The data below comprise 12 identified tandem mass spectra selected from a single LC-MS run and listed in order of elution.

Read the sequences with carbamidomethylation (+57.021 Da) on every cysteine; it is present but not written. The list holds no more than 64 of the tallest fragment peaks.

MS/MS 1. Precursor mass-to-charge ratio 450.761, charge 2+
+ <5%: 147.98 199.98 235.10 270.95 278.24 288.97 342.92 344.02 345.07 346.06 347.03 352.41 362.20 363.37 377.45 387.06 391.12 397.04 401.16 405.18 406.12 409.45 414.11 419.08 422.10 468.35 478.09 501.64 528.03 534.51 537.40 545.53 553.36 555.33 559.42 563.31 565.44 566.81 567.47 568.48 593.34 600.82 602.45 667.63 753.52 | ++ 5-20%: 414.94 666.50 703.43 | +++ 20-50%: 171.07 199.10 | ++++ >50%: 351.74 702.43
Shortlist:
  VVPRTISE	very strong, 99%
Theoretical neutral mass: 899.5076 Da | Bond coverage: 3 of 7 | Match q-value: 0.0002
Assigned peaks:
702.43  y6
351.74  y6++
199.10  b2
171.07  a2
703.43  y6 isotope
666.50  b6
235.10  y2
753.52  b7
147.98  y1
667.63  b6 isotope

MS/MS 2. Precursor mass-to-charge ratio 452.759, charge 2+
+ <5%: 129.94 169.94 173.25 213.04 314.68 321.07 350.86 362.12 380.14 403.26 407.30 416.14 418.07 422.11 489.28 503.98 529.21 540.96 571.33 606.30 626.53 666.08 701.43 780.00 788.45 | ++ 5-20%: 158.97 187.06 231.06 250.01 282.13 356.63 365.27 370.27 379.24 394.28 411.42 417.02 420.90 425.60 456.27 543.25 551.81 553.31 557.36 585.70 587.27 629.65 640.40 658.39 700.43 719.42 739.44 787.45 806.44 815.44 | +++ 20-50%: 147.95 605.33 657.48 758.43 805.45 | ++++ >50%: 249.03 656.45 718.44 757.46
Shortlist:
  VSLRSLTE	very strong, 99%
Theoretical neutral mass: 903.5025 Da | Bond coverage: 7 of 7 | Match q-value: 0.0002
Assigned peaks:
656.45  b6
757.46  b7
718.44  y6
249.03  y2
805.45  y7
147.95  y1
758.43  b7 isotope
605.33  y5
657.48  b6 isotope
719.42  y6 isotope
187.06  b2
379.24  b7++
787.45  y7-H2O
231.06  y2-H2O
700.43  y6-H2O
806.44  y7 isotope
158.97  a2
739.44  b7-H2O
543.25  b5
456.27  b4
282.13  b3-H2O
587.27  y5-H2O
403.26  y7++
606.30  y5 isotope
362.12  y3

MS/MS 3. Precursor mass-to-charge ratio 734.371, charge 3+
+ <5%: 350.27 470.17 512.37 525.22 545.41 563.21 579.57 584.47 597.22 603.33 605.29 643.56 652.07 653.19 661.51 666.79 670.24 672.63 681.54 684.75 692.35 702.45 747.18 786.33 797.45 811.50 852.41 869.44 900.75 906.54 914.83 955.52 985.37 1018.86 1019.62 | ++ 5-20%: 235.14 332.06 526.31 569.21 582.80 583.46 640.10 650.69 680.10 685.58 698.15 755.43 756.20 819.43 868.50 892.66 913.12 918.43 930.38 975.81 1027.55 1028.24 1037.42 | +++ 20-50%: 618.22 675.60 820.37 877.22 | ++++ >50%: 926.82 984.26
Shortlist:
  GGKGALGVARALINACENVDSE	very strong, 99%
Theoretical neutral mass: 2200.0906 Da | Bond coverage: 10 of 21 | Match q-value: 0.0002
Assigned peaks:
926.82  b19++
984.26  b20++
877.22  b18++
820.37  b17++
618.22  b19+++
675.60  b15++
582.80  b13++
640.10  b14++
1027.55  b21++
685.58  b21+++
526.31  b12++
755.43  b16++
235.14  y2
1037.42  y9
852.41  y7
350.27  y3
563.21  y5
692.35  y6

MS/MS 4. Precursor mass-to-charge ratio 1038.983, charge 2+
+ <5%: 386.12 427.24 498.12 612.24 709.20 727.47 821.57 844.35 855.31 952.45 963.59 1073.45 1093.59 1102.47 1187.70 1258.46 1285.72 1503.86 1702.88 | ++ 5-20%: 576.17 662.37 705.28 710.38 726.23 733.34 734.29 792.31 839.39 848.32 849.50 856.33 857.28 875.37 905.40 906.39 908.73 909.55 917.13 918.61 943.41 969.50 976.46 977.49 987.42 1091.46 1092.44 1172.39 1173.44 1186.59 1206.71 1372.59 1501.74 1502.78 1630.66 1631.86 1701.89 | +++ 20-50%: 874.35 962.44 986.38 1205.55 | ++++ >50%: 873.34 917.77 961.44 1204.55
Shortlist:
  SGVPCKYLADLPAEEANNE	very strong, 99%
Theoretical neutral mass: 2075.9470 Da | Bond coverage: 10 of 18 | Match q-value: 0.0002
Assigned peaks:
873.34  y8
917.77  y16++
1204.55  b11
1205.55  b11 isotope
874.35  y8 isotope
986.38  y9
1091.46  b10
856.33  y8-NH3
905.40  b8
987.42  y9 isotope
976.46  b9
1186.59  b11-H2O
1501.74  b14
1092.44  b10 isotope
1502.78  b14 isotope
1172.39  y11
906.39  b8 isotope
977.49  b9 isotope
792.31  b7
705.28  y6
1372.59  b13
1701.89  b16
1631.86  b15 isotope
576.17  y5
1630.66  b15
1173.44  y11 isotope
857.28  y8-NH3 isotope
1702.88  b16 isotope
612.24  b6-NH3
1187.70  b11-H2O isotope
855.31  y8-H2O
1073.45  b10-H2O

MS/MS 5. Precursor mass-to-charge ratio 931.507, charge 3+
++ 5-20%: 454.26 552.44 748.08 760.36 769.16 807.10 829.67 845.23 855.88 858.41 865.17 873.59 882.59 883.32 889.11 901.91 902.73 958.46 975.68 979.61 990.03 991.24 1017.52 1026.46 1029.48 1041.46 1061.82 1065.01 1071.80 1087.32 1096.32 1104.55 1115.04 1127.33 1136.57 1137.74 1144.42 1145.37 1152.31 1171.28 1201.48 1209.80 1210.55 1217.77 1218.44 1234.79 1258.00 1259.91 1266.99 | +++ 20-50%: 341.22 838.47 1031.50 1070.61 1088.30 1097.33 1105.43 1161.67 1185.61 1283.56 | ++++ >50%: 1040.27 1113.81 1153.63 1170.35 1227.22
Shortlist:
  NLLLISSQTNKSLEDKTNQLKYIE	strong, 90%
Theoretical neutral mass: 2791.4967 Da | Bond coverage: 11 of 23 | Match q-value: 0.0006
Assigned peaks:
1113.81  y19++
1170.35  y20++
1283.56  y22++
1185.61  b21++
341.22  b3
454.26  b4
1026.46  y17++
1266.99  b22++
552.44  y4
1136.57  y9
1065.01  b19++
882.59  b23+++
1137.74  y9 isotope
1217.77  y21-H2O++

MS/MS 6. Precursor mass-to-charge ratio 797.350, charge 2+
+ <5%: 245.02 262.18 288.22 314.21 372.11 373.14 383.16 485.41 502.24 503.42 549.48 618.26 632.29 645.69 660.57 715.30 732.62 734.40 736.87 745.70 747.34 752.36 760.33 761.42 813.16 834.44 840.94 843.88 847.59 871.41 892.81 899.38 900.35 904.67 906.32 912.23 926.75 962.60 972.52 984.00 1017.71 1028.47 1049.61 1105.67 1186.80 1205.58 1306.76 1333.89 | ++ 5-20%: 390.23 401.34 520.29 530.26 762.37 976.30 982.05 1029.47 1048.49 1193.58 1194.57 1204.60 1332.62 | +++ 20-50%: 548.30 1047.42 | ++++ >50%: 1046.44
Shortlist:
  SAELFPDSEEVQNE	very strong, 99%
Theoretical neutral mass: 1592.6842 Da | Bond coverage: 9 of 13 | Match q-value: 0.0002
Assigned peaks:
1046.44  y9
548.30  b5
1047.42  y9 isotope
1193.58  y10
1029.47  y9-NH3
530.26  b5-H2O
1204.60  b11
1332.62  b12
401.34  b4
976.30  b9
390.23  y3
1194.57  y10 isotope
520.29  a5
383.16  b4-H2O
1105.67  b10
747.34  y6
372.11  y3-H2O
847.59  b8
549.48  b5 isotope
1028.47  y9-H2O
618.26  y5
834.44  y7
1205.58  b11 isotope
760.33  b7
288.22  b3
1306.76  y11
262.18  y2

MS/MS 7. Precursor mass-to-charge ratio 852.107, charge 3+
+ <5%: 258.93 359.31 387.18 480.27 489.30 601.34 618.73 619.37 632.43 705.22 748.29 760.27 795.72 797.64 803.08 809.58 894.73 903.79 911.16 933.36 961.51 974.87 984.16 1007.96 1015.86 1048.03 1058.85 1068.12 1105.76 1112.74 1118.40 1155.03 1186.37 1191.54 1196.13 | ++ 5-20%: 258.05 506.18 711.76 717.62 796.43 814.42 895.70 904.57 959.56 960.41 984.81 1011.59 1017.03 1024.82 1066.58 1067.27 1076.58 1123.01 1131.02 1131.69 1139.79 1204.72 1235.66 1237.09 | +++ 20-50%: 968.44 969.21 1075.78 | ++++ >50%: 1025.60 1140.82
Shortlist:
  ALKANFTNVYIKNLDTEITEQE	very strong, 99%
Theoretical neutral mass: 2553.2962 Da | Bond coverage: 8 of 21 | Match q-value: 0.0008
Assigned peaks:
1075.78  b19++
968.44  b17++
796.43  b14++
1235.66  b11
959.56  b9
506.18  y4
1024.82  b18++
960.41  b9 isotope
619.37  y5
748.29  y6
1191.54  y10
601.34  y5-H2O
387.18  y3-H2O

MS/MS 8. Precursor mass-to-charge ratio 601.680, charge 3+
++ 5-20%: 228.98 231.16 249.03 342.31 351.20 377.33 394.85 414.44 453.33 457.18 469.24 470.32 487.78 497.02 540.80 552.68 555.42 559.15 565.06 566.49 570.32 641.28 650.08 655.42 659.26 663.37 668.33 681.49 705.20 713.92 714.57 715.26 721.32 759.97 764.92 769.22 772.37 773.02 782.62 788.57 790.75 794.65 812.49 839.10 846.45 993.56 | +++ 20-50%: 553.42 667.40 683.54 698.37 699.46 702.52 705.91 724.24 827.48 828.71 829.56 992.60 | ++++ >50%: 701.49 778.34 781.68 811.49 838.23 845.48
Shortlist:
  KLDLLDLFGSPKVKTE	very strong, 99%
Theoretical neutral mass: 1802.0190 Da | Bond coverage: 12 of 15 | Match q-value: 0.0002
Assigned peaks:
838.23  y15++
781.68  y14++
701.49  y6
845.48  y8
778.34  b14++
811.49  b7
698.37  b6
828.71  b15++
724.24  y13++
992.60  y9
702.52  y6 isotope
667.40  y12++
553.42  y10++
713.92  b13++
846.45  y8 isotope
377.33  y3
812.49  b7 isotope
249.03  y2
453.33  b4-NH3
993.56  y9 isotope
788.57  y7
470.32  b4
497.02  y9++

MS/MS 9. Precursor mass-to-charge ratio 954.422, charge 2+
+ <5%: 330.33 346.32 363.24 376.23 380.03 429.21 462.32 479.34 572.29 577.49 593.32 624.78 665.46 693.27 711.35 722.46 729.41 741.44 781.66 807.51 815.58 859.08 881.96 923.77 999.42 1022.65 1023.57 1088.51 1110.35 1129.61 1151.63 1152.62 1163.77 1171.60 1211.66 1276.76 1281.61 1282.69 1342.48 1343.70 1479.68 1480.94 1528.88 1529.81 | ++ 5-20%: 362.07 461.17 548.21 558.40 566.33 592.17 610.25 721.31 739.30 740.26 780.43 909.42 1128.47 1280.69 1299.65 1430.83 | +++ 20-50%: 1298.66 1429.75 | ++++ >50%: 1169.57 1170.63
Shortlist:
  DYTVMEPYEDVHPIAE	very strong, 99%
Theoretical neutral mass: 1906.8295 Da | Bond coverage: 10 of 15 | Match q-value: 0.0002
Assigned peaks:
1169.57  y10
1170.63  y10 isotope
1298.66  y11
1429.75  y12
1299.65  y11 isotope
1430.83  y12 isotope
721.31  b6-H2O
739.30  b6
461.17  b4-H2O
362.07  b3-H2O
780.43  y7
610.25  b5
909.42  y8
566.33  y5
1280.69  y11-H2O
740.26  b6 isotope
1128.47  b9
592.17  b5-H2O
548.21  y5-H2O
479.34  b4
1342.48  b11
1151.63  y10-H2O
462.32  b4-H2O isotope
722.46  b6-H2O isotope
665.46  y6
1479.68  b12
999.42  b8
380.03  b3
429.21  y4
1281.61  y11-H2O isotope
1129.61  b9 isotope
363.24  b3-H2O isotope
593.32  b5-H2O isotope
815.58  y14++
1152.62  y10-H2O isotope
711.35  a6

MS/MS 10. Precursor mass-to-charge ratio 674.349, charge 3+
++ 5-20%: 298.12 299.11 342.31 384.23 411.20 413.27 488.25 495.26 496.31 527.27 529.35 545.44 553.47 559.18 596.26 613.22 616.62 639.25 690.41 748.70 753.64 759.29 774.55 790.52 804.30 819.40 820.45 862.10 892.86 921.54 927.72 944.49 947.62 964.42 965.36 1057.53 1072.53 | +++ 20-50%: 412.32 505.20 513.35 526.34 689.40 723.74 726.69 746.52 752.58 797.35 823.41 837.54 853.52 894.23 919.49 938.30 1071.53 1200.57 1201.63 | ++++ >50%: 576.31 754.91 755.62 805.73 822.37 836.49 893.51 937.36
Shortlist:
  ALNITGPYNIQFIAKDNE	very strong, 99%
Theoretical neutral mass: 2020.0266 Da | Bond coverage: 12 of 17 | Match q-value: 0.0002
Assigned peaks:
805.73  y14++
937.36  b17++
576.31  y5
754.91  y13++
836.49  y7
689.40  y6
726.69  y12++
513.35  b5
837.54  y7 isotope
412.32  b4
723.74  b13++
505.20  y4
944.49  b9
596.26  y10++
862.10  y15++
819.40  y7-NH3
759.29  b14++
690.41  y6 isotope
488.25  y4-NH3
1057.53  b10
529.35  b10++
964.42  y8

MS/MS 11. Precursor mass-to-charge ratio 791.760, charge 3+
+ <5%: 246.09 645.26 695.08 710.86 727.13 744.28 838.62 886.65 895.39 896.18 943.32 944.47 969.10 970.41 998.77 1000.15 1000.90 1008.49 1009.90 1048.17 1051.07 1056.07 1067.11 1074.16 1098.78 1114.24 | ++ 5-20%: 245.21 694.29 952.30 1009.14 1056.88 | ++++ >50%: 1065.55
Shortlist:
  LIPSNSNKGTALQYITSNILPE	strong, 90%
Theoretical neutral mass: 2372.2587 Da | Bond coverage: 4 of 21 | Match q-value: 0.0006
Assigned peaks:
245.21  y2
952.30  b18++
1008.49  b19++
1056.07  b20-H2O++
1074.16  y20++

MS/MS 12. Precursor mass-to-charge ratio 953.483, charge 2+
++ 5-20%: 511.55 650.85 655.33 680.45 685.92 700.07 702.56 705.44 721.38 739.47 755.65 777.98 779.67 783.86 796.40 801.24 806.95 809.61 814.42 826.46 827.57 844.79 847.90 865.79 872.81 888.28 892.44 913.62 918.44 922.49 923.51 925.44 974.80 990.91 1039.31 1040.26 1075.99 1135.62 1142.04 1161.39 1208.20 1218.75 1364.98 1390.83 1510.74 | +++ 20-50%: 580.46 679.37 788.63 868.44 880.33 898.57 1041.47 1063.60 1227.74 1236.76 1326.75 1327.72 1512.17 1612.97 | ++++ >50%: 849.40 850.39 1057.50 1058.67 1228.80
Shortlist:
  NAPIFQTADVGIVGDLFE	strong, 90%
Theoretical neutral mass: 1904.9520 Da | Bond coverage: 5 of 17 | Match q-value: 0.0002
Assigned peaks:
1057.50  b10
849.40  y8
679.37  y6
1227.74  b12
1063.60  y10
580.46  y5
1326.75  b13
680.45  y6 isotope
826.46  b8-NH3
1510.74  y14

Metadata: Source species: Schizosaccharomyces pombe OY26. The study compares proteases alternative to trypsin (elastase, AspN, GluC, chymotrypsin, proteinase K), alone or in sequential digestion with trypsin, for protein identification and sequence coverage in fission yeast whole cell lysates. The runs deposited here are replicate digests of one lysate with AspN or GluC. The sample: strain: oy26; material: whole cell lysate; extract: in-gel digest with GluC. Protease: Glu-C. Tandem mass spectra were obtained on LTQ Orbitrap Elite by means of CID fragmentation. Expect fragment mass errors of up to 0.5 m/z.